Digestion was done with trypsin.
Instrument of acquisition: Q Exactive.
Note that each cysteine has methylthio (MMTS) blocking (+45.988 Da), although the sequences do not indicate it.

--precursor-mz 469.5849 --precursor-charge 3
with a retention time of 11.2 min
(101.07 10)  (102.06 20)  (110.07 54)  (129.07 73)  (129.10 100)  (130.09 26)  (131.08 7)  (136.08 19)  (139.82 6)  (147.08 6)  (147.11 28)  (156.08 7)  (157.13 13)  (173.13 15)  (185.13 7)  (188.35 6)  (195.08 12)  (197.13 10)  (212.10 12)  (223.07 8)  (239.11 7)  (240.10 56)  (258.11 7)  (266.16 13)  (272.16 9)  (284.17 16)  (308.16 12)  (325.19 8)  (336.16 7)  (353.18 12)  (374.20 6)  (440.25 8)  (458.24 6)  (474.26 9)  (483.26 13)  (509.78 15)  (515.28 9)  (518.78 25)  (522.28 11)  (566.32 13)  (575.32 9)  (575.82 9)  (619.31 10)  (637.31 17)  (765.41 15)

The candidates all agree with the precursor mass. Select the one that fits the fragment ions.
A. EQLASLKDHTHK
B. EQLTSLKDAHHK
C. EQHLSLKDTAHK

A, i.e. EQLASLKDHTHK. The number of matched b and y ions is 9 for A, 6 for B and 4 for C.

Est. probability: 99%
Peak assignments: 101.07: immonium Q | 102.06: a1+ | 110.07: immonium H | 129.10: y1-H2O+ | 130.09: y1-NH3+ | 147.11: y1+ | 157.13: internal-LA-CO | 185.13: internal-LA | 239.11: internal-HT | 240.10: b2-H2O+ | 258.11: b2+ | 266.16: y2-H2O+ | 272.16: internal-LAS | 284.17: y2+ | 353.18: b3-H2O+ | 374.20: y6-H2O++ | 474.26: y8-H2O++ | 483.26: y8++ | 509.78: y9-H2O++ | 518.78: y9++ | 522.28: y4+ | 566.32: y10-H2O++ | 575.32: y10++ | 575.82: y10++ isotope | 619.31: y5-H2O+ | 637.31: y5+ | 765.41: y6+